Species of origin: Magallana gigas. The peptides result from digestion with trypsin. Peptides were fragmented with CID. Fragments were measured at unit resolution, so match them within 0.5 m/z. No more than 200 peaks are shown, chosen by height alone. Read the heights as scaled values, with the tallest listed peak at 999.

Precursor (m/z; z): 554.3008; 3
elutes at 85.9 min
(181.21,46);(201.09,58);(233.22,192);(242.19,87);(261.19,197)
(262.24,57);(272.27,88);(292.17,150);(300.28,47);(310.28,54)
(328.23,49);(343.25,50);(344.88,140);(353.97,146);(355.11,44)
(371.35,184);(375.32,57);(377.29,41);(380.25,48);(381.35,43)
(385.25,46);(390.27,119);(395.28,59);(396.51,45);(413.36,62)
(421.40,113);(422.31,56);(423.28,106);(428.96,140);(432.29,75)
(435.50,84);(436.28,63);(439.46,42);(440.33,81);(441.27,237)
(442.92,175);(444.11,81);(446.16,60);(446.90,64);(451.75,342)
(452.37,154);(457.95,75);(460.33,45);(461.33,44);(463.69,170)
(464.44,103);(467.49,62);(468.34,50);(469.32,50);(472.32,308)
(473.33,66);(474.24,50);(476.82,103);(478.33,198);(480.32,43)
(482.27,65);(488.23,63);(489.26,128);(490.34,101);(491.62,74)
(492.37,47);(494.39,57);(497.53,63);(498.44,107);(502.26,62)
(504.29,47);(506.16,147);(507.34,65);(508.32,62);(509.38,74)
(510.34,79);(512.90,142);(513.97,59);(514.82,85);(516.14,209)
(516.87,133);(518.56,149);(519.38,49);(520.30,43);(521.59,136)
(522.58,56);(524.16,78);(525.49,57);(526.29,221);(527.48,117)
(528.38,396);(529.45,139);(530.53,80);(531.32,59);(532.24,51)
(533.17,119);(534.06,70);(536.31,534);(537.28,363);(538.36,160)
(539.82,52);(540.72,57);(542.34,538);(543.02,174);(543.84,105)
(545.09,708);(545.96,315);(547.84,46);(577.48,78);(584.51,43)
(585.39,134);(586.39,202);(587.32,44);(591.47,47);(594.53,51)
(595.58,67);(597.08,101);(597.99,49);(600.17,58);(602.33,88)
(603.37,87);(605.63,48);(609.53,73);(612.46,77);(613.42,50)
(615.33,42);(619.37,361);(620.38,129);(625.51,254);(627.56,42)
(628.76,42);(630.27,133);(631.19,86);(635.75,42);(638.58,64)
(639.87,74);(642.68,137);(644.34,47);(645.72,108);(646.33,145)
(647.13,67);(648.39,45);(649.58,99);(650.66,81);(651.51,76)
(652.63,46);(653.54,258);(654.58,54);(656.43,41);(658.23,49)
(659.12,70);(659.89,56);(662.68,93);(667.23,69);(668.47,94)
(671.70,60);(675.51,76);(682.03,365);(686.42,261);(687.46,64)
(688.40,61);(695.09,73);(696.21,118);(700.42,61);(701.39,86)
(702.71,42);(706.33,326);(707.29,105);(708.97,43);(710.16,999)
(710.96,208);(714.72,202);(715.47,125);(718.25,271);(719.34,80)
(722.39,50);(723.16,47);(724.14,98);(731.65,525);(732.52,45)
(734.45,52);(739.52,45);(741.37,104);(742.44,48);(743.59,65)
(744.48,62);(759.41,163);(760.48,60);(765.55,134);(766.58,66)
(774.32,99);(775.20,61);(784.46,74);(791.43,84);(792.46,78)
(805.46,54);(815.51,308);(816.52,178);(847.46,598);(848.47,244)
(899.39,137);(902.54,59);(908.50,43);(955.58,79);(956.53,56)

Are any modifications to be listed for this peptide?
The answer is no.

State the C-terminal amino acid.
Arginine (R).

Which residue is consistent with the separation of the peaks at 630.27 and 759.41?
It works out to 129.14, which fits glutamate (E) (residue mass 129.04).

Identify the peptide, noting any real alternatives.
LTQTSVEPVSFTVPR, probability 99%

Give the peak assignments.
y2 (272.27); b3 (343.25); y3 or b7-18^2 (371.35); b8^2 (428.96); y8^2 (451.75); y4 (472.32); y4 M+1 (473.33); b9^2 (478.33); y5 (619.37); y5 M+1 (620.38); b6 (630.27); y6 (706.33); y6 M+1 (707.29); y13^2 (724.14); b7 (759.41); b7 M+1 (760.48); y7 (805.46); y8 (902.54); b9 (955.58); b9 M+1 (956.53)